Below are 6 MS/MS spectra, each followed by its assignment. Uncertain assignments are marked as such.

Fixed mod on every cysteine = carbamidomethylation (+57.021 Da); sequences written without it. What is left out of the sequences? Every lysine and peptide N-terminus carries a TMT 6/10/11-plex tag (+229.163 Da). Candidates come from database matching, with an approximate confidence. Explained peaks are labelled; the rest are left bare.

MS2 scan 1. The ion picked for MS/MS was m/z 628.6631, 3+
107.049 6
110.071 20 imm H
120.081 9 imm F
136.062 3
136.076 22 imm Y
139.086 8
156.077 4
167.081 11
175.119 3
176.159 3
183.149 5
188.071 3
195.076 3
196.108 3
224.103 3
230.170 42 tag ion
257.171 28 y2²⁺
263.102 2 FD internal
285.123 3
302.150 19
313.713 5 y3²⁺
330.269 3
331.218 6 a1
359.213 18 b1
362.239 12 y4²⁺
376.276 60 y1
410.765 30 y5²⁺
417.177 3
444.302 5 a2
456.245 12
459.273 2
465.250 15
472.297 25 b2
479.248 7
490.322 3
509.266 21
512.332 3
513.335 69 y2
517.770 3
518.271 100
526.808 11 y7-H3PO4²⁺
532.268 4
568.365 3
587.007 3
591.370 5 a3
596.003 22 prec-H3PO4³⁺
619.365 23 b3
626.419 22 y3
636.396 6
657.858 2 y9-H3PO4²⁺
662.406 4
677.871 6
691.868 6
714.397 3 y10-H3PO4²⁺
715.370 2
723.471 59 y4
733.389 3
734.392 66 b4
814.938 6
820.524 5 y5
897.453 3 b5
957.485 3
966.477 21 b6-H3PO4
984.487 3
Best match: ELFDYS[+79.9663]PPLHK
Conf.: 99%
Other contenders: none
Intensity explained: 67%

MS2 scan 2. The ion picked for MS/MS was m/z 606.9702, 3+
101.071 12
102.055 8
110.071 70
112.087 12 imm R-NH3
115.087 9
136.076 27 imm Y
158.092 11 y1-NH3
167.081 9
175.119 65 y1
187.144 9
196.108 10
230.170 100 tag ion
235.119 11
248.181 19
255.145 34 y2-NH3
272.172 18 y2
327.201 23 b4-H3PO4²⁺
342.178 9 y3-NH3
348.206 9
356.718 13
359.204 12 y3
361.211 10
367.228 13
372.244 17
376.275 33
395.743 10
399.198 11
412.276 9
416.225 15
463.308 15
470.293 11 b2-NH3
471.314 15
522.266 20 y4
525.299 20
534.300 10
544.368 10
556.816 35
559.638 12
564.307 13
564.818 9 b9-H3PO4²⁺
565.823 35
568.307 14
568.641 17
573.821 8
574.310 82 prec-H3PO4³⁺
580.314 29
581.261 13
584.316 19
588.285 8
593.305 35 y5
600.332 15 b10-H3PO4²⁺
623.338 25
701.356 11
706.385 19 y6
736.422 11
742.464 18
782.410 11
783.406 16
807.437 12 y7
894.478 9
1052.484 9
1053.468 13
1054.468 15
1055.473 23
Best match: RTPS[+79.9663]SSSTLAYSPR
Conf.: 75%
Other contenders: RTPSSS[+79.9663]STLAYSPR - 10%; RTPSS[+79.9663]SSTLAYSPR - 5%; RT[+79.9663]PSSSSTLAYSPR - 5%
These differ only in where the modification sits.

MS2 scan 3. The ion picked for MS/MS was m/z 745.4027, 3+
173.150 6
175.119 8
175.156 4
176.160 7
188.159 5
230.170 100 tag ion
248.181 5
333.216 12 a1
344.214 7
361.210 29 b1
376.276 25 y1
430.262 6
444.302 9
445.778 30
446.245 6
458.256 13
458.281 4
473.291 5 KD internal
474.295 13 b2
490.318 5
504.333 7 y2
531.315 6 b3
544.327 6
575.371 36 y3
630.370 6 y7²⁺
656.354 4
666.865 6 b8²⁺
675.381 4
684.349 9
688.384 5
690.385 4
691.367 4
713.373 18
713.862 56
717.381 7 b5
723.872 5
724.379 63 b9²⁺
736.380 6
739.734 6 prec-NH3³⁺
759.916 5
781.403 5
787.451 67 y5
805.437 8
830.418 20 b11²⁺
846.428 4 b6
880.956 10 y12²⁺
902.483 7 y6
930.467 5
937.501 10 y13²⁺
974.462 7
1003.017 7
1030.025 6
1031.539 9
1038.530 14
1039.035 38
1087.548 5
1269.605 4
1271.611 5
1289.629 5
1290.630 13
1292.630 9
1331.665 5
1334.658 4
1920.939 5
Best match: MLGGEEEKDPDAQK
Conf.: 99%
Other contenders: none
Intensity explained: 53%

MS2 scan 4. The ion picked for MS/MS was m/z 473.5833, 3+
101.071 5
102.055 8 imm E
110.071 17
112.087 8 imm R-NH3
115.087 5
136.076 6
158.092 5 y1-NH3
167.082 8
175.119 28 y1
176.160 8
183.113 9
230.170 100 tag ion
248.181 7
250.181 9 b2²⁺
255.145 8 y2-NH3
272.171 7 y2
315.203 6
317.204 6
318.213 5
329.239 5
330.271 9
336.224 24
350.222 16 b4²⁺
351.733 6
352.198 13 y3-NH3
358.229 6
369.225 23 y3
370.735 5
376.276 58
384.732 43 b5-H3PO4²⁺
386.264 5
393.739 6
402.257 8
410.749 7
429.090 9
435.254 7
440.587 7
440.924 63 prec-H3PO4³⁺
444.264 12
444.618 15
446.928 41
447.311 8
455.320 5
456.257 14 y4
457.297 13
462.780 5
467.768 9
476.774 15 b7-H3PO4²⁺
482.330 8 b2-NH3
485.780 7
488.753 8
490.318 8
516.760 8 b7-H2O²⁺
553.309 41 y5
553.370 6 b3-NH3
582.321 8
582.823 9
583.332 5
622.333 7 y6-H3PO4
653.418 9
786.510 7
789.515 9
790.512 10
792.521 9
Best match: LRAES[+79.9663]PSPPR
Conf.: 99%
Other contenders: none
Intensity explained: 49%

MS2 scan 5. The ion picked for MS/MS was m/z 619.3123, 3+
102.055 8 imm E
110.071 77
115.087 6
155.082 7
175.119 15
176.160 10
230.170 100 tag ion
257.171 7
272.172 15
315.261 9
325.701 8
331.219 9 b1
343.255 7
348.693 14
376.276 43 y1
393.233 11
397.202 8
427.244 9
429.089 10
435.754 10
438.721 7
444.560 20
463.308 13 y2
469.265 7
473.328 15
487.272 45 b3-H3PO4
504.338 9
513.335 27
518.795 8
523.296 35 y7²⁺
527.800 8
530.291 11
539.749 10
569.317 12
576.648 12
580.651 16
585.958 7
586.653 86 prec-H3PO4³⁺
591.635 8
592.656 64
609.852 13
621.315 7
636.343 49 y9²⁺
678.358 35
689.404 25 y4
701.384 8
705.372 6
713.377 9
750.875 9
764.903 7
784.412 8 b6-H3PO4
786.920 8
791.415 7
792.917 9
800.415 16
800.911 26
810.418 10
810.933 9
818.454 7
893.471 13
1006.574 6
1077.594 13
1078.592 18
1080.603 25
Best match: TSS[+79.9663]PEAREPESK
Conf.: 85%
Other contenders: TS[+79.9663]SPEAREPESK - 15%
These differ only in where the modification sits.
Intensity explained: 37%

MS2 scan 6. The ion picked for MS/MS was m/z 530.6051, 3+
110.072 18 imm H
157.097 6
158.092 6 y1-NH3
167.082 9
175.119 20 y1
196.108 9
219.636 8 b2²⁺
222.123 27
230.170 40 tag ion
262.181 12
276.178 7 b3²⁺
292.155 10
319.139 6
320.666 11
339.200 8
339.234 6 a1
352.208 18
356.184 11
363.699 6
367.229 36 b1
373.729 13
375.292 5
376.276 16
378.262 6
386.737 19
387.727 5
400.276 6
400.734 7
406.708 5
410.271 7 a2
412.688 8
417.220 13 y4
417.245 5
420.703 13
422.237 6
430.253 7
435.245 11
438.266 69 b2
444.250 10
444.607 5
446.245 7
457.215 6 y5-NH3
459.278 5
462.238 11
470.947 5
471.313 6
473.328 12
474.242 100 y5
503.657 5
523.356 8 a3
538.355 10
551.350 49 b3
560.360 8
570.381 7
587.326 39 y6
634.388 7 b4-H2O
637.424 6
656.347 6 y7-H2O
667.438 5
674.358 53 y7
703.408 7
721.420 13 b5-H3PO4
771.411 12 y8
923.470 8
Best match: HALTS[+79.9663]PSLGGQGR
Conf.: 85%
Other contenders: HALT[+79.9663]SPSLGGQGR - 10%
These differ only in where the modification sits.
Intensity explained: 58%

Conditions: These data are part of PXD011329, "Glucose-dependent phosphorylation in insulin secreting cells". The biological material was derived from Rattus norvegicus. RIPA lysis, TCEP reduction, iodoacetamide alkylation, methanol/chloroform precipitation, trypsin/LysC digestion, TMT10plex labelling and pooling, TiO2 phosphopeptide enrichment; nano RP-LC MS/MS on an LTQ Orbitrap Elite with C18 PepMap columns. The proteins underwent trypsin digestion. The experiment used LTQ Orbitrap Elite as its mass spectrometer.